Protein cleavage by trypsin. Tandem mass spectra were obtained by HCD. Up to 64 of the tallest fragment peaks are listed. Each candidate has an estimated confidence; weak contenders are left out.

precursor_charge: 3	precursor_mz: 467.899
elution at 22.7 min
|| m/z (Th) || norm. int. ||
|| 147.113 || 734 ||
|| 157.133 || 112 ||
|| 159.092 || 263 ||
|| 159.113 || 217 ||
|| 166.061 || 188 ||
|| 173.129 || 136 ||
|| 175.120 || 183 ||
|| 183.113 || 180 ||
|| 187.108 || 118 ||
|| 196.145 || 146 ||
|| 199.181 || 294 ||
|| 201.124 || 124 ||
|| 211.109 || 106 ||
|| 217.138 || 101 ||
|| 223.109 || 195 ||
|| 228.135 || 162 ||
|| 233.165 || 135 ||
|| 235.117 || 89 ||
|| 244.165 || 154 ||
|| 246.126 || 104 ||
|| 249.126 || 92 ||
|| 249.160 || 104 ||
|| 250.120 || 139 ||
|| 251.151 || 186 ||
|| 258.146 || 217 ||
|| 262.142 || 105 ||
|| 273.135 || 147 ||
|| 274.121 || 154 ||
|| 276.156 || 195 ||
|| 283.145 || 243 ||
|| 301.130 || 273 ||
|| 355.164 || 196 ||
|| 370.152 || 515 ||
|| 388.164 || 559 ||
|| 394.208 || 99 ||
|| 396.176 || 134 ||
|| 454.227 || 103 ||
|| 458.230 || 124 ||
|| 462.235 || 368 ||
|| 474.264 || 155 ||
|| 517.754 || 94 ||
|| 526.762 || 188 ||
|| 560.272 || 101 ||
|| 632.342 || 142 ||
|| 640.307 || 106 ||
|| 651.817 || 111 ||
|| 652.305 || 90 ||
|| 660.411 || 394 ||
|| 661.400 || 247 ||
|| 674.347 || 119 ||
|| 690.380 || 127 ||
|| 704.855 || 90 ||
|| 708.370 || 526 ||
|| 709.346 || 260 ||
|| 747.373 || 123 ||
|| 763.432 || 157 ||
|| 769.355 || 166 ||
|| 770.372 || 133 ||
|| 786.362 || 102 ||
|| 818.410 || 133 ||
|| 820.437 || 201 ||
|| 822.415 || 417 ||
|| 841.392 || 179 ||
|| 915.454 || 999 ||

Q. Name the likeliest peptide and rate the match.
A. VSYHPADAVWEK
Assignment confidence: near certain, 99%

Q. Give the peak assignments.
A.
ion	m/z
y1	147.113
immonium W	159.092
a2	159.113
b2	187.108
y3-NH3++	223.109
b4-H2O++	235.117
y2-H2O	258.146
y2	276.156
PADA internal	355.164
SYH-H2O internal	370.152
SYH internal	388.164
PADAV internal	454.227
y8++	458.230
y3	462.235
y9-H2O++	517.754
y9++	526.762
y5	632.342
PADAVW internal	640.307
y11++	651.817
y6	747.373
y7	818.410
b8	841.392
y8	915.454

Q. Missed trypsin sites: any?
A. Missed cleavages: none.

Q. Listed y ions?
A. y1, y2, y3, y5, y6, y7, y8, y9 and y11.